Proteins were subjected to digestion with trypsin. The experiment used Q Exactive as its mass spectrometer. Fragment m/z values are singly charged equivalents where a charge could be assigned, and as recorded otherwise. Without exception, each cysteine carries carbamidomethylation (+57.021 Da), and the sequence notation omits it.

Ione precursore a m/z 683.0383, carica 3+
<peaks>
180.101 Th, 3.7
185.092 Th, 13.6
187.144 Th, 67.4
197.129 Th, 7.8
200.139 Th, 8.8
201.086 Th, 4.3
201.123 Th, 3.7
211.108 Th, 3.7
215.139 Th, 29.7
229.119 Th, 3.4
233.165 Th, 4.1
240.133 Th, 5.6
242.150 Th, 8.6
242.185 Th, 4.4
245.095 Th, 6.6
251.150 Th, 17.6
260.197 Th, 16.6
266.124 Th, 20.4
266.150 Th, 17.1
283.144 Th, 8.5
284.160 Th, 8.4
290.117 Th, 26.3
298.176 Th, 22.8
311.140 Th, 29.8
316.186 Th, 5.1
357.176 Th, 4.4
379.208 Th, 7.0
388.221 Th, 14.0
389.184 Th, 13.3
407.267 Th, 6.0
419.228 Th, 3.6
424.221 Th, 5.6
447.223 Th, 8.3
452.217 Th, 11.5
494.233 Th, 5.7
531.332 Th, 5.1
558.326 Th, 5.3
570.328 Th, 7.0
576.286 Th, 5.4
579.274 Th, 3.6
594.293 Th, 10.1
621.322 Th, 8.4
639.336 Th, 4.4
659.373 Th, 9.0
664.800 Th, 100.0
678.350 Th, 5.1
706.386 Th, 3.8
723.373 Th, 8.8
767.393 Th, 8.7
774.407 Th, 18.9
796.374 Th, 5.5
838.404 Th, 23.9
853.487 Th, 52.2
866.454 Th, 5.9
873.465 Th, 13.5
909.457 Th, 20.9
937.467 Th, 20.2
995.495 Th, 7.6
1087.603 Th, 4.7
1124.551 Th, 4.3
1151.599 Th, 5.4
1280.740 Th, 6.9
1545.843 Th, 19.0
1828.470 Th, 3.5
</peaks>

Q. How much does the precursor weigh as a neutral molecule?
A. 2046.093 Da, the result of (m/z minus 1.00728) times 3.

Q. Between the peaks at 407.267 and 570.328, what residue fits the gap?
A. Subtraction gives 163.061, which matches the residue mass of tyrosine (Y) (163.063).

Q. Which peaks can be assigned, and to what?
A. y2-H2O at 242.185, y2 at 260.197, PSV-H2O internal at 266.150, PSV internal at 284.160, b3 at 290.117, QVE internal at 357.176, IHQ internal at 379.208, b4 at 389.184, y3 at 407.267, YFI internal at 424.221, PSVY internal at 447.223, HQVE internal at 494.233, y4 at 570.328, PSVYF internal at 594.293, b6-H2O at 621.322, b6 at 639.336, b7 at 767.393, y7 at 853.487, b8 at 866.454, b9 at 995.495, y11 at 1280.740, y13 at 1545.843

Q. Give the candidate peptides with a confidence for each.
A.
1. TGMVIHQVEAKPSVYFIK 0.99